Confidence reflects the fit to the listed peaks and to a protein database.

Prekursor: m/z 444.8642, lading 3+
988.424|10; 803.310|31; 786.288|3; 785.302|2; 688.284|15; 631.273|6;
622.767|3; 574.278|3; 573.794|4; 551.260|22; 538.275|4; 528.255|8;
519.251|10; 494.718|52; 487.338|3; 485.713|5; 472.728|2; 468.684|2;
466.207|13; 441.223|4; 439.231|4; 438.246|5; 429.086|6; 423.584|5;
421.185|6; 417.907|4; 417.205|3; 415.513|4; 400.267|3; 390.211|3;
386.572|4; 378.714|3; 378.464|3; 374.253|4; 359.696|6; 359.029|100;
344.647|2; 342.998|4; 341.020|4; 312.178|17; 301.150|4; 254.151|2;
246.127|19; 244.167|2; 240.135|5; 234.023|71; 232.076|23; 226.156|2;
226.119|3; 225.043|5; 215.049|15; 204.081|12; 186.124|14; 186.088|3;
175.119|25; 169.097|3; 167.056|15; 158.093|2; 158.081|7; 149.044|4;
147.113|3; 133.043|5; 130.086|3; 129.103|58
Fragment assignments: 175.119 [y1]; 312.178 [y2]; 441.223 [y3]; 528.255 [y4]; 688.284 [y5]; 344.647 [y5++]; 803.310 [y6]; 466.207 [y7++]; 988.424 [y8]; 494.718 [y8++]; 551.260 [y9++]; 631.273 [y10++]; 421.185 [y10+++]; 232.076 [b2]; 158.093 [y1-NH3]; 785.302 [y6-H2O]; 786.288 [y6-NH3]; 485.713 [y8-H2O++]; 622.767 [y10-NH3++]; 204.081 [a2]; 301.150 [internal GKD]; 133.043 [immonium C(cam)]
Peptide candidates:
1. AC(cam)IGKDC(cam)SEHR - 99%
Mods: carbamidomethylation on C2 and carbamidomethylation on C7; Chemical formula: C51H85N19O19S2; Backbone bonds with an ion: 10 of 10; Taxon: Mus musculus; Residues whose order the peaks leave open: none

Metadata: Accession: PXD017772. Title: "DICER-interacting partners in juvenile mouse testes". Material from Mus musculus was analysed. Recorded for this sample: material: testis lysate; time: 17-18 days postpartum; treatment: anti-DICER immunoprecipitation; extract: immunoprecipitate, on-bead trypsin digest. Proteins were subjected to digestion with trypsin. MS2 spectra: HCD, acquired on Q Exactive HF-X.